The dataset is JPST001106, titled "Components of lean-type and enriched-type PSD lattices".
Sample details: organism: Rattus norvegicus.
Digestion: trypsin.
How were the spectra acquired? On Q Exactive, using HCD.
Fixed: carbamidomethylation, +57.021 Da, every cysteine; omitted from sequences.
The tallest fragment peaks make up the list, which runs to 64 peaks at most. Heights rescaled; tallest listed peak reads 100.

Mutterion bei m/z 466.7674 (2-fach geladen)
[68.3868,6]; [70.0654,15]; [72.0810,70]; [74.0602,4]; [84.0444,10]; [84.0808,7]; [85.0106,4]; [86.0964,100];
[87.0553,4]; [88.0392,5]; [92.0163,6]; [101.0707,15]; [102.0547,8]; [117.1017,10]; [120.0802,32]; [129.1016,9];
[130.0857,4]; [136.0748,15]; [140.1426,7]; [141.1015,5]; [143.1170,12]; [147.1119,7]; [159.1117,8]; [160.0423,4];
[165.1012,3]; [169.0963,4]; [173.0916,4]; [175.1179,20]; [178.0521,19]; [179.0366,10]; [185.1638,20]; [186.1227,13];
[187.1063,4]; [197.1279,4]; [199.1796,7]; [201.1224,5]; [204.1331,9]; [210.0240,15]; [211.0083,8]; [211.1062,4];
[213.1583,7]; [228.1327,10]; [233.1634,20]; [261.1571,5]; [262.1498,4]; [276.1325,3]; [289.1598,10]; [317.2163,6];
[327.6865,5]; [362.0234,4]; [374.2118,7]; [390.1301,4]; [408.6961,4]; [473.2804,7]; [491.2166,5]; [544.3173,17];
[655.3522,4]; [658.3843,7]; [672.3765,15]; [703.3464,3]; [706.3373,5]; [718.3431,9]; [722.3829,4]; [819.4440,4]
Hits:
* IFQAVAQR, probability 99%
Modified residues: none
Elemental formula: C42H69N13O11
Theoretical neutral mass: 931.5240 Da
Precursor mass error: -4.0 ppm
Share of listed intensity explained: 48%
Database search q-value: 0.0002
Stretches of unproven order: A6-Q7
Fragment assignments: 86.0964 imm L/I, 72.0810 imm V, 120.0802 imm F, 175.1179 y1, 233.1634 a2, 544.3173 y5, 672.3765 y6, 101.0707 imm Q, 84.0444 imm Q-17, 473.2804 y4, 374.2118 y3, 261.1571 b2, 655.3522 y6-17, 819.4440 y7, 276.1325 int(FQ)